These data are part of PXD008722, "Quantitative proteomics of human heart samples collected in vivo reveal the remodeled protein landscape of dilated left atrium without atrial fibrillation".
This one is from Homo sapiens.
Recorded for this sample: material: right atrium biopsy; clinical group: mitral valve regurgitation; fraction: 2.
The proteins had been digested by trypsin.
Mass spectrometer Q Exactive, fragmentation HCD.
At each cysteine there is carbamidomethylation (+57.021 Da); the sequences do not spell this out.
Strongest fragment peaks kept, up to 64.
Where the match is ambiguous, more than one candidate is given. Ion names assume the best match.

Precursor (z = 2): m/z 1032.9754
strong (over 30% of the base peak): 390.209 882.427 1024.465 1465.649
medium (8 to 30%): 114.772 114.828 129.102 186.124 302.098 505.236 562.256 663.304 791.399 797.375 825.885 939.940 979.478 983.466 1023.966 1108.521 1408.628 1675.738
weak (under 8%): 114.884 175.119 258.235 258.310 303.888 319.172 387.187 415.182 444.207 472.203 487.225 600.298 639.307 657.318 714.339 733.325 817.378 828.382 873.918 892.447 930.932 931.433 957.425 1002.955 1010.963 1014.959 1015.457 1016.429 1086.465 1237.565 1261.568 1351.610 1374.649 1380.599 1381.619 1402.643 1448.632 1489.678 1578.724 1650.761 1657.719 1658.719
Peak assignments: {"y1": 175.119, "int. GK": 186.124, "b3": 302.098, "y3": 319.172, "a4": 387.187, "y4": 390.209, "b4": 415.182, "a5": 444.207, "b5": 472.203, "y5-H2O": 487.225, "y5": 505.236, "y6": 562.256, "b6": 600.298, "b7-H2O": 639.307, "b7": 657.318, "y7": 663.304, "b8": 714.339, "y15(2+)": 733.325, "y8": 791.399, "y16(2+)": 797.375, "y17-NH3(2+)": 817.378, "y17(2+)": 825.885, "b9": 828.382, "y18-NH3(2+)": 873.918, "y18(2+)": 882.427, "y9": 892.447, "y19-H2O(2+)": 930.932, "y19-NH3(2+)": 931.433, "y19(2+)": 939.940, "b10": 957.425, "y10": 979.478, "p-H2O(2+)": 1023.966, "p-NH3(2+)": 1024.465, "b11": 1086.465, "y11": 1108.521, "y12": 1237.565, "y13": 1351.610, "a14": 1374.649, "b14": 1402.643, "y14": 1408.628, "y15-NH3": 1448.632, "y15": 1465.649, "y17": 1650.761, "b17-H2O": 1657.719, "b17-NH3": 1658.719, "b17": 1675.738}
Candidate sequences:
* ADDLGKGGNEESTKTGN[Deamidated]AGSR (confidence 0.99)
Modified residues: deamidation on N17; Precursor error: +0.3 ppm; Explained intensity: 87%; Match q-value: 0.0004; From protein: Superoxide dismutase [Cu-Zn] (SOD1, P00441); Position in protein: 124-144; Species: Homo sapiens; Observed mass: 2063.936 Da